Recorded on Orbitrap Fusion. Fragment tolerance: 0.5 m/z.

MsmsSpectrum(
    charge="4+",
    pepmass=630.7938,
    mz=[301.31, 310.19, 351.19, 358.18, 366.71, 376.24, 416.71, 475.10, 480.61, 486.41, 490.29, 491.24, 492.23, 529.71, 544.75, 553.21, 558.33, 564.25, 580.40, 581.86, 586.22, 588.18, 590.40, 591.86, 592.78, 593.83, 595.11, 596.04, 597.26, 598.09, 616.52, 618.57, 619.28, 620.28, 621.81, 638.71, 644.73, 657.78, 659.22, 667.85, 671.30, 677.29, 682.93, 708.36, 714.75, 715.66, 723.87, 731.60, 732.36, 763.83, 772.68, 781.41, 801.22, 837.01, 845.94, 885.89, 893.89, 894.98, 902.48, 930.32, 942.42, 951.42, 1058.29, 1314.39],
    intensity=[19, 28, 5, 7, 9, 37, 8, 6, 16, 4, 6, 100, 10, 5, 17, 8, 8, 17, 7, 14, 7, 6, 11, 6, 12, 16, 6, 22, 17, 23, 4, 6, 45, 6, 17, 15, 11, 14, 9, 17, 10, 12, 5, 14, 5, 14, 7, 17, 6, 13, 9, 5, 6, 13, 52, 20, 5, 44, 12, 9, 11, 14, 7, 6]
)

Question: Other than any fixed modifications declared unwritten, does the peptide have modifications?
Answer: Affirmative: a TMT 6/10/11-plex tag on the N-terminus, phosphorylation on S3 and a TMT 6/10/11-plex tag on K16.

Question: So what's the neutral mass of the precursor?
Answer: The value is 2519.146 Da, the product of (m/z − 1.00728) and 4.

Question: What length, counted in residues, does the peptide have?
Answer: Length: 16 residues.

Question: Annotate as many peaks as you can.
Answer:
- y(3)^2, 310.19
- y(1)-H2O, 358.18
- y(4)^2, 366.71
- y(1), 376.24
- y(2), 491.24
- y(2) M+1, 492.23
- y(7)^2, 553.21
- b(7)^2, 593.83
- y(3), 619.28
- y(3) M+1, 620.28
- b(8)^2, 657.78
- y(9)^2, 667.85
- b(9)^2, 708.36
- b(10)-H3PO4^2, 723.87
- b(10)-H2O^2, 763.83
- b(10)^2, 772.68
- b(11)-H3PO4^2, 781.41
- b(4), 801.22
- b(12)-H3PO4^2, 845.94
- b(12)-H2O^2, 885.89
- b(12)^2, 894.98
- b(13)-H3PO4^2, 902.48
- b(5), 930.32
- b(13)-H2O^2, 942.42
- b(13)^2, 951.42
- b(6), 1058.29
- b(8), 1314.39

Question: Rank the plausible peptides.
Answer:
1. [+229.1629]-FQS[+79.9663]EEQQQTEDELQDK[+229.1629] (99%)

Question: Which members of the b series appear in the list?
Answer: b4, b5, b6, b7, b8, b9, b10, b12 and b13.